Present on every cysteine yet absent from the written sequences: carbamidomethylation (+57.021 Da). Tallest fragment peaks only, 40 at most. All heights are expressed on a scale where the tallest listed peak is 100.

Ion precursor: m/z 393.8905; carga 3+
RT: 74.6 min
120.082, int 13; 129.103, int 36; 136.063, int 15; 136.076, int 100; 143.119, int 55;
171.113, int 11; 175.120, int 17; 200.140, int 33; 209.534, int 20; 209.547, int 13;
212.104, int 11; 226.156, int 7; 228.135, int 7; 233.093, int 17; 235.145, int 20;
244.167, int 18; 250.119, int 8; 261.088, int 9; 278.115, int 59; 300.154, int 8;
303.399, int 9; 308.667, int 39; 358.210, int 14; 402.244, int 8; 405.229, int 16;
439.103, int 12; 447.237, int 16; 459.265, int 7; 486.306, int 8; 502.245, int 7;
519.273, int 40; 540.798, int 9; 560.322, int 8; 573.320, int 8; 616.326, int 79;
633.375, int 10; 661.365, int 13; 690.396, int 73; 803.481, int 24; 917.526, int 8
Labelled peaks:
120.082 imm(F)
129.103 y1-H2O
136.076 imm(Y)
226.156 y2-H2O
235.145 a2
244.167 y2
358.210 y3
402.244 y7++
447.237 internal GFKN
459.265 y8++
486.306 y4
540.798 y9++
633.375 y5
690.396 y6
803.481 y7
917.526 y8
Suggested sequence: VYNIGFKNPK, near certain, 99%
PTMs: none
Elemental formula: C56H86N14O14
Error: +4.1 ppm
Intensity explained: 42%
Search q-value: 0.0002
Species: Drosophila melanogaster
Measured neutral mass: 1178.650 Da
Order taken from the database: P9-K10

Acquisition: The analysed material came from Drosophila melanogaster. Digestion enzyme: trypsin. Fragmentation technique: HCD.